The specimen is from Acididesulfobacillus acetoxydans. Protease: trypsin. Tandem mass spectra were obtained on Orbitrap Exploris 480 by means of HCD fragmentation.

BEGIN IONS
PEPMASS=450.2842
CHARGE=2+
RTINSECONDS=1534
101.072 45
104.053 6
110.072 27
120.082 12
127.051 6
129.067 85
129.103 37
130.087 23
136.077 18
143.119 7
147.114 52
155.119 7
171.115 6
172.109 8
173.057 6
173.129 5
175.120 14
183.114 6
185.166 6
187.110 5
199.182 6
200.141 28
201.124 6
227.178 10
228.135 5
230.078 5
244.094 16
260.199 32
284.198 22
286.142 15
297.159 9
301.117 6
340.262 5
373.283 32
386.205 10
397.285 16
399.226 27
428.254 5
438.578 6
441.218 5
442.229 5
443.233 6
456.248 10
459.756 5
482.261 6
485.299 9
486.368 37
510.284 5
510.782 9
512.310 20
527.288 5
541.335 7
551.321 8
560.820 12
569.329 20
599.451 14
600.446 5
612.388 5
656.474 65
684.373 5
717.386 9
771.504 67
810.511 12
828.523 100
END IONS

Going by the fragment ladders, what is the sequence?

The uncharged mass of the precursor at m/z 450.2842 (2+) is 898.554 Da.

The y series goes from the C-terminus, and its starting value is water plus a proton (19.018):
y1 147.114: +128.096 = K
y2 260.199: +113.085 = L/I
y3 373.283: +113.084 = L/I
y4 486.368: +113.085 = L/I
y5 599.451: +113.083 = L/I
y6 656.474: +57.023 = G
y7 771.504: +115.030 = D
y8 828.523: +57.019 = G
Between the last y ion and the whole peptide (MH+): 71.04 = A

b ions: N-terminus first, starting mass one proton (1.007):
b 129.067: +128.060 = maybe Q, or A + G; order not shown
b 244.094: +115.027 = D
b 301.117: +57.023 = G
b 527.288: +226.171 = a gap consistent with L/I + L/I
Remainder from the last b ion to MH+ minus water: 354.26 = a gap that this step does not resolve

The matching peptide is AGDGLLLIK; 898.549 Da is its calculated mass. The masses do not tell L from I, so that choice is not read from the ladders.

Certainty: confident, 99%
Marked peaks: 101.072 = a(2), 129.067 = b(2), 129.103 = y(1)-18, 130.087 = y(1)-17, 143.119 = internal GL-28, 147.114 = y(1), 171.115 = internal GL, 173.057 = internal GD, 199.182 = internal LL-28, 227.178 = internal LL, 230.078 = internal GDG, 244.094 = b(3), 260.199 = y(2), 284.198 = internal GLL, 286.142 = internal DGL, 301.117 = b(4), 340.262 = internal LLL, 373.283 = y(3), 397.285 = internal GLLL, 399.226 = internal DGLL, 486.368 = y(4), 527.288 = b(6), 599.451 = y(5), 656.474 = y(6), 771.504 = y(7), 810.511 = y(8)-18, 828.523 = y(8)